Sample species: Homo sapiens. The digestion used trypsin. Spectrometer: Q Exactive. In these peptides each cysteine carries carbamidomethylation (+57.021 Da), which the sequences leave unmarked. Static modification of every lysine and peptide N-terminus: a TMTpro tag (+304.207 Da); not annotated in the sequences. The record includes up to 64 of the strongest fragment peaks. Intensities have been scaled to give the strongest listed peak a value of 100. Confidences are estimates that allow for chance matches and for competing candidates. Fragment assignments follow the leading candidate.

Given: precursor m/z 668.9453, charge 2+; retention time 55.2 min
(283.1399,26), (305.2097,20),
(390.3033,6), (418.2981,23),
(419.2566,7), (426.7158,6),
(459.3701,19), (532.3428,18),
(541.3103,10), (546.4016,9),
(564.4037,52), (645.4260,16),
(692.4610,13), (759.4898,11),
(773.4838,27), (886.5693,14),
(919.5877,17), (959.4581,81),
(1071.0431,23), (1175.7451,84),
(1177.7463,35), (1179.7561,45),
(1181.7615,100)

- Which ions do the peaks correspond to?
  y2 564.4037
y3 692.4610
y6 919.5877
b1 418.2981
b4 645.4260
b5 773.4838
b6 886.5693
a1 390.3033

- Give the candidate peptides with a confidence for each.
  LGVAQIK
Match confidence: 95%

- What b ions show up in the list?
  b1, b4, b5 and b6.